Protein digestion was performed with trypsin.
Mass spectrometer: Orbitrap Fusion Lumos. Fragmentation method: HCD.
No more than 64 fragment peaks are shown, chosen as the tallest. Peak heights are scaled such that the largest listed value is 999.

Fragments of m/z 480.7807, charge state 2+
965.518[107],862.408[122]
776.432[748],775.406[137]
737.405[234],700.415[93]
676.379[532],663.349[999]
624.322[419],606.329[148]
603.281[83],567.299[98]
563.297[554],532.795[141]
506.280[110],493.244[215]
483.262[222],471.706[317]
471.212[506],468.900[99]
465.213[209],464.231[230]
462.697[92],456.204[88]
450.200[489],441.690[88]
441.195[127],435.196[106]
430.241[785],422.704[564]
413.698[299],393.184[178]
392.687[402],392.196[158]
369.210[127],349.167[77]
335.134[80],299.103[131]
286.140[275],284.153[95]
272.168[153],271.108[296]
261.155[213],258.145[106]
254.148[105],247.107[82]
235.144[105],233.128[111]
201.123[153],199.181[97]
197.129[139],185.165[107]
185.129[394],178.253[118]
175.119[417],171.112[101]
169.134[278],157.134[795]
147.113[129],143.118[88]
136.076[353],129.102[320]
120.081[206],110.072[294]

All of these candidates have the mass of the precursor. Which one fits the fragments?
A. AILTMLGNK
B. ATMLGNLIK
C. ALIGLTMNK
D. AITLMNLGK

C fits best. Looking at matched b and y ions, we get 6 for A, 1 for B, 8 for C and 3 for D.

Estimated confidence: 0.99
Marked peaks:
129.10: y1-H2O
147.11: y1
157.13: a2
185.13: b2
261.16: y2
392.20: y3
493.24: y4
606.33: y5
663.35: y6
776.43: y7